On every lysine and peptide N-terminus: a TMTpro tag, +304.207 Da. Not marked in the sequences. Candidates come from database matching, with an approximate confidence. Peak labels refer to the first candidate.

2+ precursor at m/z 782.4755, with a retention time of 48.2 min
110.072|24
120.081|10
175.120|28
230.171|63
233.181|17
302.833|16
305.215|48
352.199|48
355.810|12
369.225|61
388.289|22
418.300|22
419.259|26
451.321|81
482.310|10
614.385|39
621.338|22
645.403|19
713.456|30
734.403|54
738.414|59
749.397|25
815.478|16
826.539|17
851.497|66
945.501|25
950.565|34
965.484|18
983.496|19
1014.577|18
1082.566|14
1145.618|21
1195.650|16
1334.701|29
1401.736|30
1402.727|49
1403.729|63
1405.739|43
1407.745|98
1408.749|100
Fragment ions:
451.321,y1
614.385,y2
713.456,y3
826.539,y4
738.414,b4
851.497,b5
950.565,b6
120.081,F immonium
305.215,tag ion
Assignment: GTFQIVYK (prob. 98%)
Formula: C62[13C]14H120N12[15N]4O18
Precursor error: +3.0 ppm
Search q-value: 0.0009
Organism: Mus musculus
Precursor neutral mass: 1562.936 Da
Order not shown by the fragments: G1-Q4
Another precursor seems to contribute: NMAQFSVLPPR [z=2] - y1 175.120, y3 369.225, y4 482.310, b3 621.338, b4 749.397, y7 815.478, b6 983.496, y9 1014.577, b7 1082.566, y10 1145.618, b8 1195.650

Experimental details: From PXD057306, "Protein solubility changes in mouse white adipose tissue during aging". The origin of the sample is Mus musculus. The sample: run type: fraction series; material: white adipose tissue; fraction: basic pH reverse phase fraction 40. Proteins were cut into peptides with trypsin. The mass spectrometer used was Q Exactive HF, with HCD as the fragmentation method.